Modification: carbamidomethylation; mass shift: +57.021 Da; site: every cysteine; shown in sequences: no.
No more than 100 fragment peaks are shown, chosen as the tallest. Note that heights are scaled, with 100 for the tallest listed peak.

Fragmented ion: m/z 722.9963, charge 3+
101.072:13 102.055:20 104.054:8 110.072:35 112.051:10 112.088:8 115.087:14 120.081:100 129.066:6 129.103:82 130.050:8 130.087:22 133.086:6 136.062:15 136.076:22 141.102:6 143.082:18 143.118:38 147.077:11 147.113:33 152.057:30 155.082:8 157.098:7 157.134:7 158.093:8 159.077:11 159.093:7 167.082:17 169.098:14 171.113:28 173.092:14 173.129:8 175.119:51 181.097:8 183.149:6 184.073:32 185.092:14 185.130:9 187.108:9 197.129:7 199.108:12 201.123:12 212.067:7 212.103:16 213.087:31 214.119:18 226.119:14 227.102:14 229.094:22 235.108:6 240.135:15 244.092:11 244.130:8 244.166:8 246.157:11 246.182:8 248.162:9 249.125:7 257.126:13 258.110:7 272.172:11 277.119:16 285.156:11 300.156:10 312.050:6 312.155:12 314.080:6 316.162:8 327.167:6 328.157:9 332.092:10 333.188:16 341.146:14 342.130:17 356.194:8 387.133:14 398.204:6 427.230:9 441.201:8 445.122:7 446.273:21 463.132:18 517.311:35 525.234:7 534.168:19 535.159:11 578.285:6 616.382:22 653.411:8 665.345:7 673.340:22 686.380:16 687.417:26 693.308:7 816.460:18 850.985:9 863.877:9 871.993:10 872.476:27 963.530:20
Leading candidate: NSSPS(ph)PNEPDVFEAVALSAR
How sure: 0.45
Other candidates: NSS(ph)PSPNEPDVFEAVALSAR - 0.25; NS(ph)SPSPNEPDVFEAVALSAR - 0.15
Too few site-determining ions to place the modification firmly.
Identified fragments, assuming the first: 120.08 immonium F, 175.12 y1, 517.31 y5, 184.07 b2-H2O, 687.42 y7, 616.38 y6, 446.27 y4, 963.53 y9, 102.06 immonium E, 816.46 y8, 342.13 internal EPD, 333.19 y3, 341.15 internal PNE, 312.16 internal PDV, 246.16 y2, 535.16 b5-H2O, 300.16 internal EAV, 158.09 y1-NH3, 112.09 immonium R-NH3, 441.20 internal EPDV, 316.16 y3-NH3

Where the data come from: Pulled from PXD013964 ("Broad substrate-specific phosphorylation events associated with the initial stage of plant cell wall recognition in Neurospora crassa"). The sample was sourced from Neurospora crassa. Experimental condition: strain: FGSC 2489; genotype: wild type; medium: Vogel's salts, pre-grown on 2% sucrose; treatment: cellobiose; dose: 0.5%; time: 2 minute; extract: IMAC phosphopeptide enrichment. The instrument was Q Exactive.